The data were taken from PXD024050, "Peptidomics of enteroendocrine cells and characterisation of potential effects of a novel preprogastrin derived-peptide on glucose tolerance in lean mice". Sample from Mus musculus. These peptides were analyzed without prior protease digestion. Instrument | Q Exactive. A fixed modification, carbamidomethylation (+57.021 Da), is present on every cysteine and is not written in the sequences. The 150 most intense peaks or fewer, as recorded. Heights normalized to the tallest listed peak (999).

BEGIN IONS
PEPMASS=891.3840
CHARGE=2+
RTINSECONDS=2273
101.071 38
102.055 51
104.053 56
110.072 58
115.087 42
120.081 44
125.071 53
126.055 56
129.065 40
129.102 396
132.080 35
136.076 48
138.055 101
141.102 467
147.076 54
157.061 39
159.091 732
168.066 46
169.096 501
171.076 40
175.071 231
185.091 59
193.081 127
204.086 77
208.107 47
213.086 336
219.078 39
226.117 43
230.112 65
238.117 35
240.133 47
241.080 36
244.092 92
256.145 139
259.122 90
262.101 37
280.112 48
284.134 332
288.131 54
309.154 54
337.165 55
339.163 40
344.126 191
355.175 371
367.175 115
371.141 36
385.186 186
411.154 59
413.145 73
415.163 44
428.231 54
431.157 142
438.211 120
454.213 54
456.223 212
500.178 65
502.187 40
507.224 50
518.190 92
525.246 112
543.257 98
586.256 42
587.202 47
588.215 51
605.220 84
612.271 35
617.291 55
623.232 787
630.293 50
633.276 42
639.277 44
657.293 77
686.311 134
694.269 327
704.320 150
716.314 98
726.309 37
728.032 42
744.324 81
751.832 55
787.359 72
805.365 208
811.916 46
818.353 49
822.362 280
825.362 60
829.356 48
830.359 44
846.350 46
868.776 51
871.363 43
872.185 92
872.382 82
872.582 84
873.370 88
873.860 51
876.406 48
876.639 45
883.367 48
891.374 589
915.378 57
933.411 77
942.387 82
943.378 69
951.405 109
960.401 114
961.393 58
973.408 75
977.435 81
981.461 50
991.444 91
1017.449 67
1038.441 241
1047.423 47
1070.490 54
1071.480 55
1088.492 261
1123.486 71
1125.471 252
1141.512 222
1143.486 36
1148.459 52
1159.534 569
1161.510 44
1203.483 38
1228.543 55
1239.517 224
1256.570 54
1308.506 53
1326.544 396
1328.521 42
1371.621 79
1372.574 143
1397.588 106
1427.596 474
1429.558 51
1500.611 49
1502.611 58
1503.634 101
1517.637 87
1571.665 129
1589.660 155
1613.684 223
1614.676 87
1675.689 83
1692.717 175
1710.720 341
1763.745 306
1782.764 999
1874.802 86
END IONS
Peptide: APWTSNSSEKAPDMSSS (prob. 0.99)
PTMs: none
Calculated monoisotopic mass: 1780.7574 Da
Matched intensity: 57%
Bonds covered: 15 of 16
Protein match: Vigilin (Hdlbp, Q8VDJ3)
Residues: 1231-1247
Taxon: Mus musculus
Neutral mass: 1780.753 Da
Peaks accounted for: 623.232 -> y6, 159.091 -> W immonium, 1159.534 -> b11, 169.096 -> b2, 1427.596 -> y14, 141.102 -> a2, 1326.544 -> y13, 355.175 -> b3, 1710.720 -> y16, 213.086 -> int(PD), 694.269 -> y7, 822.362 -> y8, 1088.492 -> b10, 1125.471 -> y11, 1038.441 -> y10, 175.071 -> y2-H2O, 1239.517 -> y12, 1613.684 -> y15, 1141.512 -> b11-H2O, 456.223 -> b4, 344.126 -> int(PDM), 385.186 -> int(PWT), 1692.717 -> y16-H2O, 431.157 -> int(PDMS), 686.311 -> b13^2+, 1571.665 -> b15-H2O, 193.081 -> y2, 438.211 -> b4-H2O, 367.175 -> int(PWT-H2O), 960.401 -> b9, 525.246 -> b5-H2O, 951.405 -> y9, 543.257 -> b5, 518.190 -> int(PDMSS), 1614.676 -> y15 M+1, 605.220 -> y6-H2O, 942.387 -> b9-H2O, 744.324 -> b7, 1371.621 -> b13, 657.293 -> b6, 943.378 -> b9-NH3, 185.091 -> int(PD-CO), 411.154 -> y4, 104.053 -> M immonium, 751.832 -> b14^2+, 1071.480 -> b10-NH3, 337.165 -> b3-H2O, 288.131 -> int(WT), 428.231 -> a4, 1256.570 -> b12, 1070.490 -> b10-H2O, 102.055 -> E immonium, 280.112 -> y3, 639.277 -> b6-H2O, 415.163 -> int(APDM), 586.256 -> int(PWTSN), 219.078 -> int(MS), 726.309 -> b7-H2O, 262.101 -> y3-H2O